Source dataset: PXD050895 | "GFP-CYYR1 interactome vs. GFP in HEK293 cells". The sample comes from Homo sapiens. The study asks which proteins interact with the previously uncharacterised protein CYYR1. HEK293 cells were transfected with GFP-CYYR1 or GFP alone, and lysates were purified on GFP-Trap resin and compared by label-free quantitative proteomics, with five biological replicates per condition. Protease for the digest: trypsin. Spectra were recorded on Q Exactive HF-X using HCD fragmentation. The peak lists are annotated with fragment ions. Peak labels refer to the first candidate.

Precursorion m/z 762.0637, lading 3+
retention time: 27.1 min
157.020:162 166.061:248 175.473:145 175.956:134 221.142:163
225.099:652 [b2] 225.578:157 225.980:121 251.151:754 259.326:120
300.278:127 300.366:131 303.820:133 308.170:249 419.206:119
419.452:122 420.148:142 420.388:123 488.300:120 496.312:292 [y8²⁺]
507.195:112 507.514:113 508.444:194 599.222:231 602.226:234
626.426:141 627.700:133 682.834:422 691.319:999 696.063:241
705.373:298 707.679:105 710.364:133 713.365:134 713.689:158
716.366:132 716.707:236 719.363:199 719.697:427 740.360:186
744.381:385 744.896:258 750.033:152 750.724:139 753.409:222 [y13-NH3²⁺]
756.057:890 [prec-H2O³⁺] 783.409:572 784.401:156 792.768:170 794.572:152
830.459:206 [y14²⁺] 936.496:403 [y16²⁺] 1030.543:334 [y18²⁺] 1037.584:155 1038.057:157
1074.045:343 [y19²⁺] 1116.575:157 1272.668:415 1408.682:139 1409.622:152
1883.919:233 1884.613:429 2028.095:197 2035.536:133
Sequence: HSSTPDHTSTLEPPRLPQRK [90%]
Modified residues: none; Mass error: -1.2 ppm; Share of listed intensity explained: 21%; Source protein: WD repeat and coiled-coil-containing protein (WDCP, Q9H6R7); Location: 527-546; Protein's organism: Homo sapiens; Stretches of unproven order: S3-T4, P5-D6, H7-E12, P13-K20